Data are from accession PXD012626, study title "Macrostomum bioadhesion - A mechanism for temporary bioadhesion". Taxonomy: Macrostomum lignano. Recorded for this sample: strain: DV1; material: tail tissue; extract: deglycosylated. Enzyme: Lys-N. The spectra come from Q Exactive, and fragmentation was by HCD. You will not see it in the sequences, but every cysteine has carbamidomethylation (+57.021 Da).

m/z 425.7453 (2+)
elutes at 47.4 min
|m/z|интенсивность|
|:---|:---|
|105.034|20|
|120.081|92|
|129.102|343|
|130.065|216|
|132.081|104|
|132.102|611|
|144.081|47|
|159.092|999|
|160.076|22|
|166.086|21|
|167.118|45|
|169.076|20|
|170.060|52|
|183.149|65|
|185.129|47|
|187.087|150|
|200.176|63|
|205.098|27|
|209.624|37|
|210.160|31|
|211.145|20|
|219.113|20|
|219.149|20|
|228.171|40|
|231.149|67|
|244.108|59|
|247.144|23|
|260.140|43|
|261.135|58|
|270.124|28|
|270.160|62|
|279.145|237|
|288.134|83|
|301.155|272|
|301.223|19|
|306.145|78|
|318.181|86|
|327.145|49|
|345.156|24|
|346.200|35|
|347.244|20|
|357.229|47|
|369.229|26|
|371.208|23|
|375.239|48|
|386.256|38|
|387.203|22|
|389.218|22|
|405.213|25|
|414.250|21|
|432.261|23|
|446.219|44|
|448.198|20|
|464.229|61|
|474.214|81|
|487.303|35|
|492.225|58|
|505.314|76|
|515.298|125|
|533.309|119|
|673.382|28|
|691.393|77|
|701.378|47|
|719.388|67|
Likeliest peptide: KVFGTWL - 99%
PTMs: none; Calculated monoisotopic mass: 849.4749 Da; Intensity explained: 56%; Neutral mass: 849.476 Da
Fragment matches: 159.09 -> W immonium, 132.10 -> y(1), 515.30 -> b(5)-H2O, 533.31 -> b(5), 120.08 -> F immonium, 318.18 -> y(2), 288.13 -> int. TW, 306.15 -> int. FGT, 691.39 -> a(6), 505.31 -> a(5), 719.39 -> b(6), 200.18 -> a(2), 492.23 -> int. FGTW, 327.15 -> int. GTW-H2O, 375.24 -> b(3), 357.23 -> b(3)-H2O, 701.38 -> b(6)-H2O, 260.14 -> int. TW-CO, 228.17 -> b(2), 210.16 -> b(2)-H2O, 270.12 -> int. TW-H2O, 205.10 -> int. FG, 405.21 -> int. VFGT, 345.16 -> int. GTW, 432.26 -> b(4), 247.14 -> int. VF, 414.25 -> b(4)-H2O, 219.15 -> int. VF-CO, 211.15 -> b(2)-NH3, 347.24 -> a(3)